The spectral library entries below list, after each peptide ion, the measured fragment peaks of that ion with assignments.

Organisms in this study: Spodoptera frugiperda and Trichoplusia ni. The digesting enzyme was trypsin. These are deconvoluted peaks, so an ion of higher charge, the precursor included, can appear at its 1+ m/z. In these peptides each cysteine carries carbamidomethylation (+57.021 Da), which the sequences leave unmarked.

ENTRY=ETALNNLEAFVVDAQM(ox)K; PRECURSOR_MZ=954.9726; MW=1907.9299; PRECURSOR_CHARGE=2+
[110.0716,4565]
[120.0810,4990] imm(F)
[129.1024,2778] y1-H2O
[130.0864,1745] y1-NH3
[136.0757,2192]
[147.1129,2741] y1
[157.1339,1858] int AL-CO
[175.1191,2817]
[183.0553,1588]
[185.0917,1147]
[185.1285,1570] int AL
[195.0758,1549]
[200.1392,1247] int LN-CO
[212.1029,1135]
[213.0869,5483] b2-H2O
[226.1192,1883]
[228.1342,4077] int LN
[229.0930,2978] int NN
[230.1497,1389] y2-CH4SO
[231.0969,1728] b2
[238.1185,3374]
[262.1393,1605]
[266.1127,2527]
[279.1325,1337]
[283.0926,1457]
[284.1240,8744] b3-H2O
[294.1484,4321] y2
[299.1723,1194] int ALN
[302.1349,6703] b3
[314.1705,1568] int LEA
[325.1506,1753]
[341.1829,1221]
[342.1765,2763] int LNN
[355.1613,1501]
[358.2103,1570] y3-CH4SO
[369.2126,2362]
[397.2103,1880] b4-H2O
[404.1964,2224] y3-H2O
[405.1786,2126] y3-NH3
[422.2070,1633] y3
[429.2483,5170] y4-CH4SO
[493.2441,6396] y4
[544.2721,4946] y5-CH4SO
[591.2469,1330] y5-NH3
[593.2984,1136]
[608.2670,9999] y5
[625.2946,1555] b6-H2O
[626.2792,3618] b6-NH3
[643.3414,4802] y6-CH4SO
[707.3390,5756] y6
[738.3833,1269] b7-H2O
[739.3710,1628]
[742.4108,3415] y7-CH4SO
[806.4062,3823] y7
[889.4796,4135] y8-CH4SO
[960.5114,5600] y9-CH4SO
[1024.5116,3945] y9
[1071.5409,1980]
[1089.5574,5961] y10-CH4SO
[1153.5612,3921] y10
[1202.6500,2215] y11-CH4SO
[1266.6403,1870] y11
[1316.6860,1393] y12-CH4SO
[1430.7301,1409] y13-CH4SO
How sure: near certain, 99%

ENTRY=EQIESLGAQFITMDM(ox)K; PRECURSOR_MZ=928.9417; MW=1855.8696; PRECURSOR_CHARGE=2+
[110.0716,873]
[120.0810,949] imm(F)
[129.0660,4296] int GA
[129.1024,1350] y1-H2O
[130.0863,711] y1-NH3
[136.0758,2578]
[147.0766,1759]
[147.1127,1110] y1
[156.0768,856]
[175.1195,602]
[186.0869,533]
[197.1284,729] int IT-H2O
[199.0712,859] int ES-H2O
[200.1029,534] int AQ
[201.1241,493] int SL
[212.1031,1125]
[215.1391,933] int IT
[217.0814,667] int ES
[223.0713,911]
[230.1146,526] a2
[230.1498,1723] y2-CH4SO
[235.1200,877]
[240.0979,8193] b2-H2O
[241.0816,1560] b2-NH3
[242.1500,704] int QI
[243.1337,2810] int IE
[253.1296,930]
[257.1245,1153] int GAQ
[258.1085,9999] b2
[294.1477,4917] y2
[308.1601,1082]
[312.1549,2839] int IES-H2O
[325.1870,3235]
[326.1660,960]
[330.1654,1468] int IES
[345.1762,1401] y3-CH4SO
[348.1206,1394] int TMD
[353.1812,4990] b3-H2O
[371.1922,2085] b3
[404.1919,1424] int GAQF
[409.1743,1959] y3
[423.1895,695]
[440.2159,785]
[441.2008,641]
[476.2160,1463] y4-CH4SO
[482.2227,1095] b4-H2O
[517.2735,682]
[540.2134,1789] y4
[551.2470,731]
[569.2582,1197] b5-H2O
[577.2647,4460] y5-CH4SO
[586.2954,505]
[641.2630,4174] y5
[690.3487,1141] y6-CH4SO
[754.3475,1186] y6
[837.4171,1832] y7-CH4SO
[901.4159,1143] y7
[948.4539,521]
[1036.5125,854] y9-CH4SO
[1093.5333,3415] y10-CH4SO
[1157.5331,2141] y10
[1206.6254,1052] y11-CH4SO
[1293.6512,1346] y12-CH4SO
[1422.6853,769] y13-CH4SO
How sure: near certain, 99%

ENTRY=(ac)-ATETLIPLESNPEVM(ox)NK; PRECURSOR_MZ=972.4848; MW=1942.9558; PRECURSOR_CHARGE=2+
[129.1022,154] y1-H2O
[147.1126,115] y1
[167.0811,108]
[183.1491,358] int IP-CO
[195.0760,109]
[197.0920,429] b2-H2O
[211.1439,314] int IP
[213.0868,635] int TE-H2O
[215.1026,659] b2
[215.1379,237] int TL
[227.1021,294] int PE
[231.0972,341] int TE
[261.1556,272] y2
[298.1378,136]
[298.1750,114]
[314.1346,2534] int TET-H2O
[326.1337,1300] b3-H2O
[326.1707,485] int PEV
[332.1450,450] int TET
[340.1861,427] int PLE
[344.1455,1506] b3
[344.1898,265] y3-CH4SO
[383.1558,114]
[391.1606,193] y3-NH3
[399.1821,163]
[401.1670,370]
[408.1905,565] y3
[409.1683,1416]
[417.1967,274] a4
[427.1816,9999] b4-H2O
[443.2608,220] y4-CH4SO
[445.1922,2998] b4
[473.2061,187] int PEVM(ox)
[506.2239,217]
[507.2612,425] y4
[512.2703,299]
[523.2511,271]
[524.2354,365]
[540.2654,5639] b5-H2O
[558.2759,557] b5
[587.2420,197]
[638.3104,116] int PLESNP
[652.3326,124]
[653.3442,149] b6-H2O
[669.3566,1257] y6-CH4SO
[716.3292,232] y6-NH3
[733.3534,1687] y6
[750.3293,217]
[767.3551,450]
[783.3985,200] y7-CH4SO
[838.4290,318]
[847.3984,493] y7
[866.4246,563]
[870.4297,317] y8-CH4SO
[934.4283,434] y8
[949.4611,124]
[999.4744,162] y9-CH4SO
[1063.4753,304] y9
[1192.5880,314]
[1209.6099,2744] y11-CH4SO
[1256.5868,292] y11-NH3
[1273.6080,2697] y11
[1322.6952,233] y12-CH4SO
[1386.6984,202] y12
How sure: near certain, 99%

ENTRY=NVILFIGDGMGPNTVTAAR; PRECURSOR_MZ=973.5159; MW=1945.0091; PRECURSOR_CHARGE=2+
[110.0717,1694]
[120.0811,3122] imm(F)
[129.1025,3020]
[130.0865,1227]
[136.0758,8056]
[147.1125,1831]
[171.1129,1117] int IG
[175.1193,3862] y1
[181.0977,1113]
[185.1650,1476] int VI-CO
[186.1237,4904] a2
[199.0717,2876]
[201.1233,1423] int TV
[213.1596,2073] int VI
[214.1187,7758] b2
[217.0820,2240]
[227.1756,1695] int IL
[228.1339,1255]
[234.1453,2700]
[279.0971,1380]
[298.1752,1636]
[312.1556,4216]
[313.1870,1604]
[314.1338,2524]
[327.2029,8905] b3
[330.1658,1406]
[344.1451,1525]
[344.1943,1805]
[345.1780,1582]
[350.1336,1286]
[362.2055,1730]
[392.1835,1474]
[409.1700,1216]
[418.2402,1105] y4
[427.1821,9999]
[440.2863,2895] b4
[445.1928,2333]
[461.2732,1855]
[540.2678,4357]
[587.3569,1542] b5
[589.3306,2070]
[661.2885,1100]
[669.3544,1366]
[672.3745,1533]
[733.3463,2207]
[829.4602,1551] y8
[886.4762,5082] y9
[1074.5355,7109] y11
[1105.5282,2583]
[1139.6293,1141]
[1169.5287,3103]
[1173.6553,1581]
[1189.5566,1799] y12
[1204.5986,1100]
[1209.6082,3305]
[1246.5868,9584] y13
[1256.6123,1712]
[1273.6185,1121]
[1274.6101,1122]
[1275.6311,1166]
[1343.7496,1262]
[1359.6682,4213] y14
[1506.7404,3977] y15
[1619.8217,1854] y16
How sure: near certain, 99%

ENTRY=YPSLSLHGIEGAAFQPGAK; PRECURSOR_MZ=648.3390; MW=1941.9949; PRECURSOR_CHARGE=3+
[110.0714,3252] imm(H)
[119.0491,599]
[120.0808,2595] imm(F)
[129.1021,896] y1-H2O
[130.0862,496] y1-NH3
[136.0755,9711] imm(Y)
[143.1176,496] int GI-CO
[147.0437,906]
[147.1125,942] y1
[155.0811,758] int PG
[157.0969,846] int PS-CO
[171.1125,686] int GI
[173.1282,520]
[183.1489,451]
[185.0917,934] int PS
[199.1073,768]
[199.1800,853]
[201.1231,500] y2-NH3
[218.1495,757] y2
[226.1181,1274] int QP
[233.1280,1604] a2
[261.1229,1184] b2
[275.1707,812] y3
[276.1350,616] int FQ
[280.1647,467]
[300.1548,677] int GIE
[354.2139,596] y4-H2O
[367.1975,453]
[372.2233,9999] y4
[383.2379,507]
[480.2845,455]
[482.2722,486]
[483.2552,878] y5-NH3
[500.2835,472] y5
[510.3038,498]
[538.2979,463]
[595.3165,597]
[635.3497,1706] int PSLSLH
[641.8281,937] y13++
[680.4090,628]
[692.3728,3029]
[718.3859,1218] y7
[777.4600,1050]
[785.4861,2123]
[789.4255,632] y8
[798.4134,554] b7
[805.4573,536]
[809.4488,516]
[837.4385,532]
[846.4438,1789] y9
[855.4327,1117] b8
[911.4329,463]
[934.4973,751]
[975.4858,1760] y10
[991.5191,735]
[995.6235,1488]
[1036.5393,454]
[1062.5541,654]
[1133.5933,796]
[1145.5924,1828] y12
[1282.6532,724] y13
[1595.8455,534] y16
[1682.8809,1415] y17
[1779.9301,521] y18
How sure: near certain, 99%